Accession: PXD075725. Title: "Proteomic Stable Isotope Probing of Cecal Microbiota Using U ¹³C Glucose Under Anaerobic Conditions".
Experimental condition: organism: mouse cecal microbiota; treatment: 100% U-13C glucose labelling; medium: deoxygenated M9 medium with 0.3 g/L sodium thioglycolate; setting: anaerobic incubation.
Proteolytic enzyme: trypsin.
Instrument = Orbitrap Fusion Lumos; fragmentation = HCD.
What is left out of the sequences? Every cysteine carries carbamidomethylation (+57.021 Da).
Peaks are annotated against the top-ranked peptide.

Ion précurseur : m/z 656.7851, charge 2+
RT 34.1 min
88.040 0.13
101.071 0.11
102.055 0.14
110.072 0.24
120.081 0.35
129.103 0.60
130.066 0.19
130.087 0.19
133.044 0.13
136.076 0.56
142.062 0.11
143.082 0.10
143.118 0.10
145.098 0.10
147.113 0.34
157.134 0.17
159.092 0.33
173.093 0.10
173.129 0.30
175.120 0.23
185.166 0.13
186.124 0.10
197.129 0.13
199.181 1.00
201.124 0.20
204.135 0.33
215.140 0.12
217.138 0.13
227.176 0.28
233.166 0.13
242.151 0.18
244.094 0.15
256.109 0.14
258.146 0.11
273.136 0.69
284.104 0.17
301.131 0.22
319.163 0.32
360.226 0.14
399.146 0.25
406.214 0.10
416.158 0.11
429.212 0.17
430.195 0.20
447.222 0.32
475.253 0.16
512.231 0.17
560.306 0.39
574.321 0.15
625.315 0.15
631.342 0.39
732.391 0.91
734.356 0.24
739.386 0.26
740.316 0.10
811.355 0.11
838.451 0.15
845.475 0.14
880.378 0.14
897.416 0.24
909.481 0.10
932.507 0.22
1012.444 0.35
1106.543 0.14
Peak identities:
| m/z | ion |
|---|---|
| 147.113 | y1+ |
| 360.226 | y3+ |
| 475.253 | y4+ |
| 574.321 | y5+ |
| 734.356 | y6+ |
| 897.416 | y7+ |
| 1012.444 | y8+ |
| 301.131 | b2+ |
| 416.158 | b3+ |
| 129.103 | y1-H2O+ |
| 130.087 | y1-NH3+ |
| 284.104 | b2-NH3+ |
| 273.136 | a2+ |
| 88.040 | D immonium |
| 133.044 | C(cam) immonium |
| 136.076 | Y immonium |
| 159.092 | W immonium |
Best hit: NWDYCVDNVK [near certain]
Mods: only the fixed ones
Calculated mass: 1311.5554 Da
Share of listed intensity explained: 32%
Backbone bonds with an ion: 7 of 9
Residues the ladder does not order: N1-W2, N8-V9
Probably co-isolated: IITCHIGNGASITAIQDGK/3 at m/z 657.01, with y2+ 204.135, b2+ 227.176, y3+ 319.163, y4+ 447.222, y5+ 560.306, b5+ 625.315, y6+ 631.342, y7+ 732.391, y8+ 845.475, y9+ 932.507